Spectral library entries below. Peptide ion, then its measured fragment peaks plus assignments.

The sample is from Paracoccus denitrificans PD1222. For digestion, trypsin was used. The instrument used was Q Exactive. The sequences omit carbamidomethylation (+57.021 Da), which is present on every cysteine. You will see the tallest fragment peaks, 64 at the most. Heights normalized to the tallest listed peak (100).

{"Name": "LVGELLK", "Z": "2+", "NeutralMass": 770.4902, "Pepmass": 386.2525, "peak_list": [[86.097,100,"Imm-L/I"],[185.165,46,"a2"],[72.082,27,"Imm-V"],[559.345,24,"y5"],[300.156,17,"GEL internal"],[147.113,11,"y1"],[129.103,10,"y1-H2O"],[260.197,9,"y2"],[658.415,9,"y6"],[70.066,9],[213.160,6,"b2"],[84.082,6,"Imm-K-NH3"],[136.076,6],[130.086,5,"y1-NH3"],[187.072,4,"GE internal"],[373.280,4,"y3"],[66.430,4],[107.050,4],[157.134,3],[413.240,3,"GELL internal"],[286.140,2,"VGE internal"],[399.226,2,"b4"],[147.044,2],[272.158,2],[175.119,2],[127.087,2],[120.081,2],[242.187,2,"a3"],[205.061,2],[357.251,1],[84.045,1,"Imm-E-H2O"],[102.056,1,"Imm-E"],[55.055,1],[484.315,1,"y4-H2O"],[227.175,1,"LL internal"],[66.427,1],[185.130,1],[542.366,1],[240.096,1],[199.181,1,"LL-CO internal"],[89.060,1],[115.087,1]]}
Chance of being right: 99%

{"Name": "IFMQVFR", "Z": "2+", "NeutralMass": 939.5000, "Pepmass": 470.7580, "peak_list": [[86.097,100,"Imm-L/I"],[680.356,38,"y5"],[233.165,30,"a2"],[120.081,29,"Imm-F"],[827.422,19,"y6"],[104.053,14,"Imm-M"],[549.315,13,"y4"],[72.082,13,"Imm-V"],[70.066,10],[261.160,10,"b2"],[110.072,8],[175.119,7,"y1"],[421.255,5,"y3"],[129.103,5],[185.166,5],[260.107,5,"MQ internal"],[133.043,4],[402.238,4],[322.188,4,"y2"],[251.122,4],[84.081,3],[136.076,3],[203.119,3],[101.072,3,"Imm-Q"],[69.071,3],[183.150,2],[234.146,2],[532.291,2,"y4-NH3"],[102.056,2],[305.161,2,"y2-NH3"],[407.176,2,"FMQ internal"],[84.045,2,"Imm-Q-NH3"],[416.158,2],[251.150,2],[158.093,2,"y1-NH3"],[253.094,2],[149.075,2],[116.017,2],[143.118,2],[301.188,1],[130.087,1],[213.161,1],[147.113,1],[359.176,1,"MQV internal"]]}
Chance of being right: 99%

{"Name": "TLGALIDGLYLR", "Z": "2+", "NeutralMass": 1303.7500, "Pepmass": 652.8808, "peak_list": [[187.144,100,"a2"],[185.129,73,"AL internal"],[256.166,68],[157.134,52,"AL-CO internal"],[935.494,50],[1090.627,44,"y10"],[822.411,41],[849.483,30,"y7"],[621.372,30,"y5"],[707.383,28],[736.399,27,"y6"],[272.160,26,"b3"],[215.139,24,"b2"],[175.119,20,"y1"],[962.567,19,"y8"],[369.250,16],[461.247,16],[341.255,13],[343.198,13,"b4"],[560.315,13],[1119.613,13],[242.150,12,"LGA internal"],[1048.581,12],[390.209,10],[325.188,9,"b4-H2O"],[298.212,8,"ALI internal"],[101.072,8],[199.181,7,"LI-CO internal"],[438.271,7,"b5-H2O"],[211.145,5],[1033.599,5,"y9"],[315.203,5,"a4"],[120.081,5],[143.118,5,"LG-CO internal"],[456.282,5,"b5"],[130.065,5],[171.113,4,"LG internal"],[110.072,4],[227.176,3,"LI internal"],[253.190,3],[254.150,3,"b3-H2O"],[342.202,3,"LID internal"],[324.228,3],[197.128,3,"b2-H2O"],[355.234,3,"LGAL internal"],[448.255,3],[451.267,3,"y3"],[428.287,3,"a5"],[376.187,3],[229.118,2,"ID internal"],[284.198,2],[413.240,2,"ALID internal"],[327.240,2],[136.076,2,"Imm-Y"],[158.093,2,"y1-NH3"],[303.177,2],[271.177,2,"y2-NH3"],[129.102,2],[444.221,2],[288.204,2,"y2"],[201.124,2,"ID-CO internal"],[410.275,2],[241.154,2],[373.183,2]]}
Chance of being right: 99%

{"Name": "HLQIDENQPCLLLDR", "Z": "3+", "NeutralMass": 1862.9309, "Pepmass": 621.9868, "peak_list": [[886.482,100,"y7"],[185.165,53],[213.160,45],[175.119,45,"y1"],[607.321,32,"b5"],[516.315,30,"y4"],[379.209,29,"b3"],[136.076,27],[789.428,26,"y6"],[736.367,26,"b6"],[629.400,26,"y5"],[1031.559,26],[251.150,25,"b2"],[492.295,25,"b4"],[918.475,24],[673.390,24],[361.200,22,"b3-H2O"],[403.230,16,"y3"],[226.083,16],[443.747,16,"y7^2+"],[129.103,16],[245.077,14,"DE internal"],[850.408,14,"b7"],[978.467,13,"b8"],[804.430,13],[201.123,12,"ID-CO internal"],[258.091,12,"PC internal"],[690.325,11],[228.135,11],[249.160,10],[223.155,9,"a2"],[159.077,9],[230.096,9,"PC-CO internal"],[503.283,9],[242.149,8,"LQ internal"],[290.145,8,"y2"],[229.119,8,"ID internal"],[371.175,8,"PCL internal"],[187.072,7],[147.113,5],[173.129,5],[197.129,5],[199.182,5,"LL-CO internal"],[1014.541,5,"y8"],[966.524,5],[169.134,5],[791.919,4],[464.298,4,"a4"],[359.123,4,"DEN internal"],[961.437,4,"b8-NH3"],[839.376,4],[240.135,4],[337.113,4],[489.739,4,"b8^2+"],[217.137,4],[373.192,4],[227.176,3,"LL internal"],[965.522,3],[217.081,3,"DE-CO internal"],[867.427,3],[529.310,3],[369.123,3],[282.182,3],[326.244,3]]}
Chance of being right: 99%

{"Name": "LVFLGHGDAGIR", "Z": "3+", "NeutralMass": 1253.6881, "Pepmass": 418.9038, "peak_list": [[185.165,100,"a2"],[120.081,61,"Imm-F"],[588.311,48,"y6"],[782.391,46,"y8"],[363.188,39,"y7^2+"],[391.699,34,"y8^2+"],[416.262,33,"y4"],[233.165,32,"FL-CO internal"],[110.072,31,"Imm-H"],[374.181,25],[175.119,25,"y1"],[213.160,22,"b2"],[521.775,21,"y10^2+"],[195.088,20,"GH internal"],[448.241,17,"y9^2+"],[515.274,16],[167.093,15,"GH-CO internal"],[199.181,15],[129.103,13],[266.077,12],[458.310,12],[219.149,12,"VF-CO internal"],[725.366,10,"y7"],[373.219,9],[87.100,8],[261.160,8,"FL internal"],[895.476,7,"y9"],[531.289,7,"y5"],[247.145,7,"VF internal"],[427.246,6],[238.083,6],[332.193,6],[345.226,6,"y3"],[104.053,6],[609.264,6],[465.746,5],[158.093,5,"y1-NH3"],[512.769,5,"y10-H2O^2+"],[227.175,5],[571.306,5,"y11^2+"],[178.061,5],[147.113,5],[385.237,4],[379.159,4],[504.261,4],[177.103,4],[136.076,4],[308.172,4,"LGH internal"],[408.232,3],[215.103,3],[102.056,3],[455.240,3,"FLGH internal"],[232.140,3],[382.693,3,"y8-H2O^2+"],[149.023,3],[230.151,3],[627.292,3],[367.137,3,"GHGD internal"],[744.411,3],[446.279,2],[318.181,2,"FLG internal"],[251.150,2],[445.277,2],[112.087,2,"Imm-R-NH3"]]}
Chance of being right: 99%

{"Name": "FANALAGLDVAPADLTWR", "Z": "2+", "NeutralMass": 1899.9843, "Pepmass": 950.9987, "peak_list": [[1313.686,100,"y12"],[1384.724,89,"y13"],[858.447,75,"y7"],[1143.580,62,"y10"],[929.484,55,"y8"],[1028.553,42,"y9"],[333.156,40,"b3"],[404.193,40,"b4"],[575.331,38,"y4"],[472.256,27],[1497.811,21,"y14"],[1256.667,20,"y11"],[517.277,16,"b5"],[257.125,15,"ANA internal"],[543.294,15],[353.182,14],[376.198,14,"a4"],[489.282,14,"a5"],[299.172,13,"NAL internal"],[219.113,12,"b2"],[186.087,12,"AN internal"],[424.218,11],[500.252,11,"b5-NH3"],[370.208,10,"ANAL internal"],[588.315,10,"b6"],[175.119,10,"y1"],[325.187,9],[571.288,9,"b6-NH3"],[628.310,9,"b7-NH3"],[462.248,8,"y3"],[287.175,7],[475.231,7],[191.118,7,"a2"],[359.171,6],[401.218,6,"LTW internal"],[158.093,5,"y1-NH3"],[430.206,5],[361.195,5,"y2"],[441.247,5],[332.199,5],[185.128,5,"AL internal"],[237.124,5],[645.338,5,"b7"],[1568.839,4,"y15"],[600.317,4],[446.241,4],[690.356,4,"y5"],[285.120,4],[396.225,4],[455.231,4],[741.394,4,"b8-NH3"],[427.235,4],[873.444,4,"b9"],[594.324,3],[713.397,3],[758.420,3,"b8"],[271.177,3],[342.215,3],[256.166,3,"ALA internal"],[498.260,3],[841.421,3,"y7-NH3"],[557.273,3],[357.178,3,"AGLD internal"],[481.242,3]]}
Chance of being right: 99%